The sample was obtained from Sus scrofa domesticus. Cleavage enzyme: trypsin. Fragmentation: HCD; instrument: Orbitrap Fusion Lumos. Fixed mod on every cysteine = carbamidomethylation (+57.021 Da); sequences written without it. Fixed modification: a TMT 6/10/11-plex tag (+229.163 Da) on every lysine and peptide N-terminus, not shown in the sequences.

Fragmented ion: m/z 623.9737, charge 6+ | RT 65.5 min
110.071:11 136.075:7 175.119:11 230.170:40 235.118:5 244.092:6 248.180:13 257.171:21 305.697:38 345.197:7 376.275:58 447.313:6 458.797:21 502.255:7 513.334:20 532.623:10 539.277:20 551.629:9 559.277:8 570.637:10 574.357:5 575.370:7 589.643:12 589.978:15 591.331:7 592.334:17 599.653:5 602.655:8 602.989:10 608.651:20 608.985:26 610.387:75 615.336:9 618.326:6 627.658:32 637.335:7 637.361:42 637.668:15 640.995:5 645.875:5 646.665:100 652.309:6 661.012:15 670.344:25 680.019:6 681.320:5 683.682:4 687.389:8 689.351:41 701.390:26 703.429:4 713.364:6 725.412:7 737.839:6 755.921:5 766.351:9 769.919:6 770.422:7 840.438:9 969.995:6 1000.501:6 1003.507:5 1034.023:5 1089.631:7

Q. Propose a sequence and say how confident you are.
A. LKTDNAGDQHGGGGGGGAGAAGGGGGENYDDPHK
Confidence: firm
Also possible: none found

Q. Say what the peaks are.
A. 646.665 b17^3; 610.387 y3; 376.275 y1; 637.361 b8^2; 689.351 b19^3; 230.170 cleaved tag; 305.697 y3^2; 627.658 b16^3; 701.390 b9^2; 608.985 b15^3 M+1; 670.344 b18^3; 458.797 b4^2; 257.171 y2^2; 608.651 b15^3; 513.334 y2; 589.978 b14^3 M+1; 589.643 b14^3; 110.071 imm(H); 570.637 b13^3; 532.623 b11^3; 840.438 y5; 766.351 y13^2; 551.629 b12^3; 559.277 y7^2; 502.255 y6^2; 725.412 y4; 136.075 imm(Y); 770.422 b10^2 M+1; 737.839 y12^2; 652.309 y9^2; 769.919 b10^2; 244.092 internal DQ; 1003.507 y6; 235.118 internal PH

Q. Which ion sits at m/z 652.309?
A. m/z 652.309 represents y9^2, namely the last 9 residues (GENYDDPHK), charge 2+.

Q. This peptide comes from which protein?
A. Heteroous nuclear ribonucleoprotein L (HNRNPL, A0A4X1T2K0), residues 61 to 94; the same sequence is also encoded elsewhere (other genes: 8).

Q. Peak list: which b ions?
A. b4, b8, b9, b10, b11, b12, b13, b14, b15, b16, b17, b18 and b19.